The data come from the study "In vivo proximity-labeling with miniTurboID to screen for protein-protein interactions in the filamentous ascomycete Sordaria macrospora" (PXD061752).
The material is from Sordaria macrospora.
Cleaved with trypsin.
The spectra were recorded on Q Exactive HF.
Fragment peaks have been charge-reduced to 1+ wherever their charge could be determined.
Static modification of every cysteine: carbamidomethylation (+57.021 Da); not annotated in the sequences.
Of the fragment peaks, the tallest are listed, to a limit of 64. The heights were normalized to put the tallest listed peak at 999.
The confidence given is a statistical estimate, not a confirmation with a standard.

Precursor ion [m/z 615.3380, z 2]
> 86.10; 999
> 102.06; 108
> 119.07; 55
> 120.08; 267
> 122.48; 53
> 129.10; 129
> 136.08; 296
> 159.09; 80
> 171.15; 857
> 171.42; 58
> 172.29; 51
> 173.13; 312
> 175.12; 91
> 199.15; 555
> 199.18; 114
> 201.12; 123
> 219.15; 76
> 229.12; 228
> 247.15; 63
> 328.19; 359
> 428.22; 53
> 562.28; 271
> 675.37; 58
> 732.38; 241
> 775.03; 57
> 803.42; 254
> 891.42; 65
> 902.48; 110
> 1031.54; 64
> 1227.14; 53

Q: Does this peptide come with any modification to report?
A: Nope.

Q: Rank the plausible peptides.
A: VVEVAGLGCIGR
Match probability: 99%

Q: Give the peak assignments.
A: 86.10 is immonium L/I, 171.15 is a2, 199.15 is b2, 328.19 is b3, 562.28 is y5, 803.42 is y8, 732.38 is y7, 229.12 is VE internal, 201.12 is VE-CO internal, 902.48 is y9, 102.06 is immonium E, 175.12 is y1, 1031.54 is y10, 675.37 is y6

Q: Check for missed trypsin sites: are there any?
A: No, none.

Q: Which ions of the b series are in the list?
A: b2 and b3.

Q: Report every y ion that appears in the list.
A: y1, y5, y6, y7, y8, y9 and y10.